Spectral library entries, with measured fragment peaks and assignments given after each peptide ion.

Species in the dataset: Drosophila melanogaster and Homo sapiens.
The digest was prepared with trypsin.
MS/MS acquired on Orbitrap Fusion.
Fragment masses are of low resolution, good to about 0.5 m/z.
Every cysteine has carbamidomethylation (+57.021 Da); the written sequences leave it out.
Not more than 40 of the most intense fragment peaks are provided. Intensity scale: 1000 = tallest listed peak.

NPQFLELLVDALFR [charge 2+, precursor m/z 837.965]
120.1: 382 immonium F
175.0: 259 y1
212.2: 258 b2
226.2: 334
244.2: 343
281.3: 260
330.1: 292
340.1: 457 b3
369.0: 256
384.9: 412
421.2: 315
423.1: 338
432.8: 260
459.0: 252 a4
506.0: 288 y4
538.1: 488 y9++
539.1: 322
551.2: 452
629.6: 529
650.2: 265
686.0: 309
707.7: 271
713.2: 250
720.2: 426 y6
728.2: 279
729.3: 339 b6
763.8: 255
772.2: 263
780.6: 324
833.4: 1000 y7
834.4: 265 y7 M+1
842.2: 364 b7
895.2: 343
946.5: 715 y8
947.6: 383 y8 M+1
968.3: 377
983.5: 314
1075.3: 262
1188.6: 303 y10
1336.6: 273 b12-NH3
Confidence: 99%